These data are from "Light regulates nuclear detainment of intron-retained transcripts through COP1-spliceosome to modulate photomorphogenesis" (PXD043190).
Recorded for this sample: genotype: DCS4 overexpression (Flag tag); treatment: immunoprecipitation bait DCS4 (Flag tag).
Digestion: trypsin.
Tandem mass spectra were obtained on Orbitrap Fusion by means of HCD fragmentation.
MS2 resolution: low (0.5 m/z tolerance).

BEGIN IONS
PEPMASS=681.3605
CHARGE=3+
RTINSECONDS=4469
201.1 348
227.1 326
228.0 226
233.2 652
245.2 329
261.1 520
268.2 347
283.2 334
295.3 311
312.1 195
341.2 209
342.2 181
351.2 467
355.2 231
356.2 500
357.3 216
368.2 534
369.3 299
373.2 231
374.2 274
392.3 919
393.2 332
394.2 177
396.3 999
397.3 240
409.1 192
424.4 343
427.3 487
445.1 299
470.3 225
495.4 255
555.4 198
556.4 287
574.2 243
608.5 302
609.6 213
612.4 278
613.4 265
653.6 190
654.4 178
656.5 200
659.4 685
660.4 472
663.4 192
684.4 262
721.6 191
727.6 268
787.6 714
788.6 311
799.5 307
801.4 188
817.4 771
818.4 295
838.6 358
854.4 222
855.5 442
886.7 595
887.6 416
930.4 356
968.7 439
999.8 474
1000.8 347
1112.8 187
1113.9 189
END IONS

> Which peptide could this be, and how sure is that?
EDEAEGADILLVKPGLPYL, probability 99%

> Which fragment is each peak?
{"295.3": "y2", "392.3": "y3", "659.4": "y6", "787.6": "y7", "886.7": "y8", "999.8": "y9", "1112.8": "y10", "799.5": "y15++", "245.2": "b2", "374.2": "b3", "445.1": "b4", "574.2": "b5", "817.4": "b8", "930.4": "b9", "227.1": "b2-H2O", "356.2": "b3-H2O", "393.2": "y3 isotope", "788.6": "y7 isotope", "818.4": "b8 isotope", "887.6": "y8 isotope", "1000.8": "y9 isotope"}